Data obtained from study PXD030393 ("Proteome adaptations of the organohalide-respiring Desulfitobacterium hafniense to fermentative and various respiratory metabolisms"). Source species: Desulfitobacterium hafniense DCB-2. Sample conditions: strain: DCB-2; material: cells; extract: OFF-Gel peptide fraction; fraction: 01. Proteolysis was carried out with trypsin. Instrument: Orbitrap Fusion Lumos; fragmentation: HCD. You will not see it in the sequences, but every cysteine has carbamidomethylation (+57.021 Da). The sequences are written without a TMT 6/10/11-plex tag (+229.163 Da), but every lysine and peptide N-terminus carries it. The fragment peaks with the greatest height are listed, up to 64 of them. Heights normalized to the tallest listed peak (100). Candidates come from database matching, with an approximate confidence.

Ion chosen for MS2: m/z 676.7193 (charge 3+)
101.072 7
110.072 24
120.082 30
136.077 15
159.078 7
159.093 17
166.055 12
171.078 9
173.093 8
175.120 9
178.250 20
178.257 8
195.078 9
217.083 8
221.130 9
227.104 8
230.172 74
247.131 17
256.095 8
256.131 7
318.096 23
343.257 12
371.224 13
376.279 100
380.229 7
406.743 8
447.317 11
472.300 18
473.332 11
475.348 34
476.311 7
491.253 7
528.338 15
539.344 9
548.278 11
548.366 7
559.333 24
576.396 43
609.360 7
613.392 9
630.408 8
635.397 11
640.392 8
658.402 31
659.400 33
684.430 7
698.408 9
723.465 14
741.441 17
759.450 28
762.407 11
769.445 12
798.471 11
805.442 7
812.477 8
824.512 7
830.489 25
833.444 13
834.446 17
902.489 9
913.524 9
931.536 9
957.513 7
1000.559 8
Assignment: LESVTATSADTFTVK
How sure: very high
Also possible: -
PTMs: only the fixed ones; Chemical formula: C84[13C]8H152N18[15N]2O30; Theoretical neutral mass: 2027.1192 Da; Matched intensity: 55%; Backbone bonds with an ion: 12 of 14; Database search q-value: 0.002; Protein match: Putative cell wall binding repeat 2-containing protein (Dhaf_4483, B8FWI6); Position in protein: 312-326; Measured neutral mass: 2027.136 Da; Cleavage: one end was not made by the enzyme; Residues the ladder does not order: S8-D10
Fragment assignments:
101.072 7 unknown
110.072 24 unknown
120.082 30 imm(F)
136.077 15 unknown
159.078 7 int. SA
159.093 17 unknown
166.055 12 unknown
171.078 9 unknown
173.093 8 int. TA
175.120 9 unknown
178.250 20 unknown
178.257 8 unknown
195.078 9 unknown
217.083 8 int. ES
221.130 9 unknown
227.104 8 unknown
230.172 74 whole tag
247.131 17 unknown
256.095 8 unknown
256.131 7 unknown
318.096 23 unknown
343.257 12 b1
371.224 13 unknown
376.279 100 y1
380.229 7 unknown
406.743 8 unknown
447.317 11 unknown
472.300 18 b2
473.332 11 unknown
475.348 34 y2
476.311 7 unknown
491.253 7 unknown
528.338 15 unknown
539.344 9 unknown
548.278 11 unknown
548.366 7 unknown
559.333 24 b3
576.396 43 y3
609.360 7 unknown
613.392 9 unknown
630.408 8 a4
635.397 11 unknown
640.392 8 b4-H2O
658.402 31 b4
659.400 33 unknown
684.430 7 unknown
698.408 9 unknown
723.465 14 y4
741.441 17 b5-H2O
759.450 28 b5
762.407 11 unknown
769.445 12 unknown
798.471 11 unknown
805.442 7 unknown
812.477 8 b6-H2O
824.512 7 y5
830.489 25 b6
833.444 13 unknown
834.446 17 y14-H2O(2+)
902.489 9 unknown
913.524 9 b7-H2O
931.536 9 b7
957.513 7 unknown
1000.559 8 b8-H2O